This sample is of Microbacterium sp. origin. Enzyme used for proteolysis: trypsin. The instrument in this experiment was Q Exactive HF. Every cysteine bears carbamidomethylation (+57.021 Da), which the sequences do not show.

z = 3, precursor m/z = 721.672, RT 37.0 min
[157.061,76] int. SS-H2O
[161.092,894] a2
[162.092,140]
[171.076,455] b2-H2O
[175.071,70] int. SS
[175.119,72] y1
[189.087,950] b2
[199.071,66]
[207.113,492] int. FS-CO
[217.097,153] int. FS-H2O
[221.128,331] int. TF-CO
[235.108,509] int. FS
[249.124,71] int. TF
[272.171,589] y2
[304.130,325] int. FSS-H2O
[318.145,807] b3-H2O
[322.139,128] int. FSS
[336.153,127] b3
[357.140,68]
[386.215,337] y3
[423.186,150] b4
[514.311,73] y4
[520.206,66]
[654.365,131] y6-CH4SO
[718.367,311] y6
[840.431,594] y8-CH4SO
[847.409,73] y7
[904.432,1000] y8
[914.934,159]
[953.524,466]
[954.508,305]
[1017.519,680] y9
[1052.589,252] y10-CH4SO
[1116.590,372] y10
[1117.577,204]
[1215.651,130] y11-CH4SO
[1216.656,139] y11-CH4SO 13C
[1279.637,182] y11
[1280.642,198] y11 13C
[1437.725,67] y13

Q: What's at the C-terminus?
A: Arginine [R].

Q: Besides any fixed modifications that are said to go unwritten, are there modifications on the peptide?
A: Yes. To be listed: oxidation on M16.

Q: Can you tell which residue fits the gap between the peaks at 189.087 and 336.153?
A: Difference 147.066, in line with phenylalanine (F) (residue mass 147.068).

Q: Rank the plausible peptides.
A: STFSSSEGTYVLGEGM[Oxidation]KNPR
Reliability: firm, 99%

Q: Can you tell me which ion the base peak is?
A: Ion: y8. m/z: 904.432. Corresponds to the last 8 residues (GEGMKNPR), charge 1+.